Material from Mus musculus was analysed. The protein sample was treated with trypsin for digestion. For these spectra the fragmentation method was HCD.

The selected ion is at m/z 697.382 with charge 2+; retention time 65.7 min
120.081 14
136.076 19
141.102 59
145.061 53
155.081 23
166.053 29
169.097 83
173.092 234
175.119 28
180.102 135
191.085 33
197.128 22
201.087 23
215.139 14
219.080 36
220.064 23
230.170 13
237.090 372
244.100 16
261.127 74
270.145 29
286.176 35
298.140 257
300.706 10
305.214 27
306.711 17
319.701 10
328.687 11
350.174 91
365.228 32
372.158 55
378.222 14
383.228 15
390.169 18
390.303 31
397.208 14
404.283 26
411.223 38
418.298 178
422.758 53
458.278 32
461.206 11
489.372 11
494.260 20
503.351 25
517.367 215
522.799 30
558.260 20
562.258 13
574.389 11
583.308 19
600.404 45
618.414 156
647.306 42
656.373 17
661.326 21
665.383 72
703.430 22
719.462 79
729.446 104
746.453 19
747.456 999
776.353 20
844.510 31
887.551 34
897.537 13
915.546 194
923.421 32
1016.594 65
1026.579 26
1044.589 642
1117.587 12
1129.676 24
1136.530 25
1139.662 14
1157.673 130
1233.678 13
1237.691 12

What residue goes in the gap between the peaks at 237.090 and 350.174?
A gap of 113.084 fits leucine or isoleucine (L/I), residue mass 113.084.

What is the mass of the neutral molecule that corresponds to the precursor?
M = (m/z − 1.00728) × 2 = 1392.749 Da.

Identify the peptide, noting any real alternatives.
[TMTpro]-LVTEPAEIM[Oxidation]A (99%)

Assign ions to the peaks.
747.456: b4, 1044.589: b7, 237.090: y2, 298.140: int(EPA), 173.092: y2-CH4SO, 517.367: b2, 915.546: b6, 418.298: b1, 618.414: b3, 1157.673: b8, 729.446: b4-H2O, 350.174: y3, 169.097: int(PA), 719.462: a4, 261.127: int(IM[Oxidation]), 665.383: precursor-CH4SO^2, 1016.594: a7, 141.102: int(PA-CO), 372.158: int(EIM[Oxidation]-H2O), 600.404: b3-H2O, 647.306: y6, 411.223: int(PAEI), 219.080: y2-H2O, 286.176: y3-CH4SO, 887.551: a6, 844.510: b5, 390.303: a1, 305.214: intact tag, 1026.579: b7-H2O, 1129.676: a8, 201.087: int(AE), 776.353: y7, 558.260: int(PAEIM[Oxidation]), 583.308: y6-CH4SO, 390.169: int(EIM[Oxidation]), 1139.662: b8-H2O, 897.537: b6-H2O, 461.206: y4-H2O, 489.372: a2

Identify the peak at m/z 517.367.
m/z 517.367 is labelled b2, which refers to the first 2 residues (LV), charge 1+.

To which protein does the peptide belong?
Adenylyl cyclase-associated protein 2 (Cap2, Q9CYT6), residues 467 to 476.

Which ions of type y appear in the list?
y2, y3, y6 and y7.